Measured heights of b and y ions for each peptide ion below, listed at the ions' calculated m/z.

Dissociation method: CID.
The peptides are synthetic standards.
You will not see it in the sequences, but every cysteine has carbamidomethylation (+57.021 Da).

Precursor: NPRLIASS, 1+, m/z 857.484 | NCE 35
368.204=160 <b3+>
481.288=50 <b4+>
490.287=40 <y5+>
594.372=110 <b5+>
646.388=1000 <y6+>
665.409=110 <b6+>
743.441=240 <y7+>
752.441=430 <b7+>

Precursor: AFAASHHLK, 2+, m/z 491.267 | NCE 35
147.113=50 <y1+>
219.113=370 <b2+>
260.197=150 <y2+>
290.150=310 <b3+>
311.177=30 <y5++>
346.696=80 <y6++>
361.187=80 <b4+>
382.214=1000 <y7++>
397.256=280 <y3+>
418.214=90 <b8++>
448.219=40 <b5+>
455.748=390 <y8++>
534.315=230 <y4+>
585.278=180 <b6+>
621.347=500 <y5+>
692.384=580 <y6+>
722.337=310 <b7+>
763.421=900 <y7+>
835.421=490 <b8+>

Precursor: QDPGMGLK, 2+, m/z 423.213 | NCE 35
244.093=120 <b2+>
301.670=1000 <y6++>
317.218=320 <y3+>
505.280=80 <y5+>
602.333=400 <y6+>